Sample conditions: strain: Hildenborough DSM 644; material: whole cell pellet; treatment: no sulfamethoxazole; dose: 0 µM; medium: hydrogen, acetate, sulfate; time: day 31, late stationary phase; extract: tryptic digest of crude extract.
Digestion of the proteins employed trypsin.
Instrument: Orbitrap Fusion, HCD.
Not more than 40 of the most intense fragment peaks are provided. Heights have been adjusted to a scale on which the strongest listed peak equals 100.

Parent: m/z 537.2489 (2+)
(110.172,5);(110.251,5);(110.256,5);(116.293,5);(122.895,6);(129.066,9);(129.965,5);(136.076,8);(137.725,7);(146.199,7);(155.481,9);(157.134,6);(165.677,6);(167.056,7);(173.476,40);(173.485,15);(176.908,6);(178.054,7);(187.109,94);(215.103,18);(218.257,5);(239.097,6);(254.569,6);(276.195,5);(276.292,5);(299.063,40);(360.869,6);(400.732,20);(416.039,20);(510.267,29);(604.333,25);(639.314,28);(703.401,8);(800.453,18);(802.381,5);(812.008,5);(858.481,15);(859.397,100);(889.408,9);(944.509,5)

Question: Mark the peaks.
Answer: 510.267 [y4] | 639.314 [y5 +E] | 802.381 [y6 +Y] | 859.397 [y7 +G] | 215.103 [b2 +DV] | 187.109 [a2] | 136.076 [imm. Y]

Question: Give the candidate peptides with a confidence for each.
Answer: DVGYEYATR
Certainty: 0.99
Close rivals: none
Looks chimeric with: GASGPVSEVAAK (2+), giving 129.066 [b2] | 604.333 [y6] | 703.401 [y7] | 800.453 [y8] | 944.509 [y10]